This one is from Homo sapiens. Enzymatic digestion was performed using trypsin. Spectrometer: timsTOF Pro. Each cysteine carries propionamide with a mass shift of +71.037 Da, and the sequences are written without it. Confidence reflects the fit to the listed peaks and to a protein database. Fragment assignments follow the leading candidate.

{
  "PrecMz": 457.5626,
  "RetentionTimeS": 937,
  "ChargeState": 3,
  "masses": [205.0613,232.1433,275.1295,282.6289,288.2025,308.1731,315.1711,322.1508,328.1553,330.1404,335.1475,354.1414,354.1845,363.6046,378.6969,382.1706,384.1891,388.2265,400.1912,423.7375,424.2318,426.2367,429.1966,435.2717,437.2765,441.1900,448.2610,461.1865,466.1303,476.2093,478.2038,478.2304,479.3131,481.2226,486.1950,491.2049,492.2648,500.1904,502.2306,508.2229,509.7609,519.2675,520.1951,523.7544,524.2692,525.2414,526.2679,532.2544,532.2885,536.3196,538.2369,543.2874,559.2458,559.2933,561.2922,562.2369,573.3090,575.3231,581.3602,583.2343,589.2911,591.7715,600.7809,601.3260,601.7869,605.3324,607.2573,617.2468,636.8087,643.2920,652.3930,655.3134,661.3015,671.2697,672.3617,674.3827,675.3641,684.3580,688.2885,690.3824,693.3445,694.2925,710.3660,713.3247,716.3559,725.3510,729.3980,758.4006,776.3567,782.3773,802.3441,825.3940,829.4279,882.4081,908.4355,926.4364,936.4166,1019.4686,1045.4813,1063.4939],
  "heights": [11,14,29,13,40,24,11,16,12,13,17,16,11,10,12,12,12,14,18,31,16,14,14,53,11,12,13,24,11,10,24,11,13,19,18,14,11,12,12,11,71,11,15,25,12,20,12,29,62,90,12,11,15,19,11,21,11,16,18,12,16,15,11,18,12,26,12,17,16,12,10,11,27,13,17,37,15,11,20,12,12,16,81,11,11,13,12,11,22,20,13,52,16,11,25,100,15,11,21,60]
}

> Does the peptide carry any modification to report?
The answer is no.

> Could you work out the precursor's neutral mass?
Applying (m/z − 1.00728) × 3 yields 1369.666 Da.

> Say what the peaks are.
288.20 -> y2, 435.27 -> y3, 536.32 -> y4, 710.37 -> y5, 825.39 -> y6, 926.44 -> y7, 1063.49 -> y8, 532.25 -> y8²⁺, 600.78 -> y9²⁺, 308.17 -> b3, 661.30 -> b6, 936.42 -> b8, 693.34 -> y5-NH3, 908.44 -> y7-H2O, 1045.48 -> y8-H2O, 591.77 -> y9-H2O²⁺, 643.29 -> b6-H2O, 322.15 -> b6-H2O²⁺, 354.14 -> internal-HTD

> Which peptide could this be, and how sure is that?
VAHHTDCTFIR, secure